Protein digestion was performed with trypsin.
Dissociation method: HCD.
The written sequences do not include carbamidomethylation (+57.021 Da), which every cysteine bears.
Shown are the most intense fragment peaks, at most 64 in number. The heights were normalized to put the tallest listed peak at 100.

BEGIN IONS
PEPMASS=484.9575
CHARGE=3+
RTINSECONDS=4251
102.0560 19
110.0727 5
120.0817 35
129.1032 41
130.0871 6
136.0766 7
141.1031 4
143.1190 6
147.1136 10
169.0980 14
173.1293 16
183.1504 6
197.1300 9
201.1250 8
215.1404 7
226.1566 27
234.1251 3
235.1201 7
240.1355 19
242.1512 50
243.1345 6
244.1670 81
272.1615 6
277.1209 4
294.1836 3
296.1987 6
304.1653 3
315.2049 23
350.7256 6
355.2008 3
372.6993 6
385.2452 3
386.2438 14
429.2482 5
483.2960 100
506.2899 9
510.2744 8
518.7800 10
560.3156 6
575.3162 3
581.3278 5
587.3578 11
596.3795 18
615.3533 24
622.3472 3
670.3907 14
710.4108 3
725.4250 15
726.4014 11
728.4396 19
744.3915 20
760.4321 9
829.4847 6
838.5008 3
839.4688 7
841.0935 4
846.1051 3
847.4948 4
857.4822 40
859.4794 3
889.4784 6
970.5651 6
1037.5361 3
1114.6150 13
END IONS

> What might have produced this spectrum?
{"LPKFEIELPAAPK": 0.99}

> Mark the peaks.
102.0560 imm(E)
120.0817 imm(F)
129.1032 y1-H2O
130.0871 y1-NH3
141.1031 int. PA-CO
147.1136 y1
169.0980 int. PA
183.1504 a2
215.1404 int. EI-CO
226.1566 y2-H2O
240.1355 int. PAA
242.1512 y5^2+
243.1345 int. EI
244.1670 y2
277.1209 int. FE
315.2049 y3
386.2438 y4
429.2482 b7^2+
483.2960 y5
587.3578 a5
596.3795 y6
615.3533 b5
670.3907 y12^2+
725.4250 y7
728.4396 b6
829.4847 a7
838.5008 y8
839.4688 b7-H2O
857.4822 b7
970.5651 b8
1114.6150 y10

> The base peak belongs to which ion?
The identity of the m/z 483.2960 peak is y5: the last 5 residues (PAAPK), charge 1+.

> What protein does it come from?
Regulator of MON1-CCZ1 complex (RMC1, Q96DM3), residues 190 to 202.

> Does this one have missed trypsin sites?
Cleavage did not occur after K3; the total is 1.

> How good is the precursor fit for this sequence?
Calculated m/z 484.9535 implies an error of +8.2 ppm.